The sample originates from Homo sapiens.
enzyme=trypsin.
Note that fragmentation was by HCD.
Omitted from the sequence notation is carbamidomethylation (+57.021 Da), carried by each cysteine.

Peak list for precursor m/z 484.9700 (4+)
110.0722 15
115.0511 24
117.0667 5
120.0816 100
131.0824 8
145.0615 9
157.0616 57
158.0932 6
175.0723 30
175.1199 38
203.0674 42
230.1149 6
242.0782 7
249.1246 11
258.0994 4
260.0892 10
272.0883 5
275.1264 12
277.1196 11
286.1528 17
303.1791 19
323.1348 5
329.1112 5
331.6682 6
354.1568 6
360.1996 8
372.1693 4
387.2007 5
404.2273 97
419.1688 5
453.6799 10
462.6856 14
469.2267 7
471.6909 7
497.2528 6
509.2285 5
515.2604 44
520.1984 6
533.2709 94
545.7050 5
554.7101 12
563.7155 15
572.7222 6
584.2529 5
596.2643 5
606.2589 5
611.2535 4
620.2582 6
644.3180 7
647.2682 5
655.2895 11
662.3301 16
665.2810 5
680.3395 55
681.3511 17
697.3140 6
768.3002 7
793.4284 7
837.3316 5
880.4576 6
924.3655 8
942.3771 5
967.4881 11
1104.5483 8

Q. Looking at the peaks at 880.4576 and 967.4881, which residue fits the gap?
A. Delta = 87.0305; match: serine (S) (residue mass 87.0320).

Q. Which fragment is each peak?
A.
m/z 175.12: y1
m/z 303.18: y2
m/z 404.23: y3
m/z 533.27: y4
m/z 680.34: y5
m/z 793.43: y6
m/z 880.46: y7
m/z 967.49: y8
m/z 1104.55: y9
m/z 203.07: b2
m/z 572.72: b11++
m/z 158.09: y1-NH3
m/z 286.15: y2-NH3
m/z 387.20: y3-NH3
m/z 515.26: y4-H2O
m/z 662.33: y5-H2O
m/z 331.67: y5-H2O++
m/z 272.09: b3-H2O
m/z 329.11: b4-H2O
m/z 520.20: b10-H2O++
m/z 563.72: b11-H2O++
m/z 620.26: b12-H2O++
m/z 175.07: a2
m/z 117.07: internal SG-CO
m/z 145.06: internal SG
m/z 230.11: internal TQ
m/z 242.08: internal DSG-H2O
m/z 249.12: internal FE-CO
m/z 260.09: internal DSG
m/z 275.13: internal HH
m/z 277.12: internal FE
m/z 354.16: internal SFH-H2O
m/z 372.17: internal SFH
m/z 509.23: internal SFHH
m/z 110.07: immonium H
m/z 120.08: immonium F

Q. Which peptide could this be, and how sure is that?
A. SDSGDSFHHSSLFETQR - near certain

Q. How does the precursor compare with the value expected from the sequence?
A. With a calculated m/z of 484.9660, the error comes to +8.3 ppm.